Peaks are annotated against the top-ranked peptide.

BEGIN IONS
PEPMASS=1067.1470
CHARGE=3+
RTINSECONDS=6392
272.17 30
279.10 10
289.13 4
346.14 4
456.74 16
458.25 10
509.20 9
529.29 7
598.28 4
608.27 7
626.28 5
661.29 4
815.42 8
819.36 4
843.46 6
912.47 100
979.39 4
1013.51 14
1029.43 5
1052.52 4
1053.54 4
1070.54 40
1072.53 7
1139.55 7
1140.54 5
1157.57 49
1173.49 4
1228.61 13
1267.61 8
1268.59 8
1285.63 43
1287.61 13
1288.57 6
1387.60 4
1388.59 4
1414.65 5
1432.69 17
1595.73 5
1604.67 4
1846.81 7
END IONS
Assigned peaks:
ion	m/z
y8	912.47
y11	1157.57
y13	1285.63
y10	1070.54
y2	272.17
y14	1432.69
y8++	456.74
y9	1013.51
y12	1228.61
y3	458.25
b2	279.10
b4-H2O	509.20
y7	815.42
y13-H2O	1267.61
y4	529.29
b5-H2O	608.27
y11-H2O	1139.55
b5	626.28
y11-NH3	1140.54
b8	1029.43
b12	1387.60
internal-C[Carbamidomethyl]K	289.13
b10	1173.49
b14	1604.67
y10-H2O	1052.52
a5	598.28
Leading candidate: YDFTVC[Carbamidomethyl]KDGSITGC[Carbamidomethyl]YFGASGTPGTQAWPR
P(correct): 99%
Could also be: none
Molecular formula: C141H203N37O45S2; Mass error: +0.5 ppm; Bond coverage: 17 of 28; Protein: Uncharacterized protein (BATR1942_03655, A0ABM5LV06); Location: 306-334; Taxon: Bacillus atrophaeus; Observed mass: 3198.419 Da

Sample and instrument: Material from Bacillus atrophaeus ATCC 9372 was analysed. Conditions of this sample: strain: ATCC 9372; material: spores; extract: SDS-PAGE single band, trypsin digest. Protease for the digest: trypsin. What were the spectra measured on? Q Exactive HF.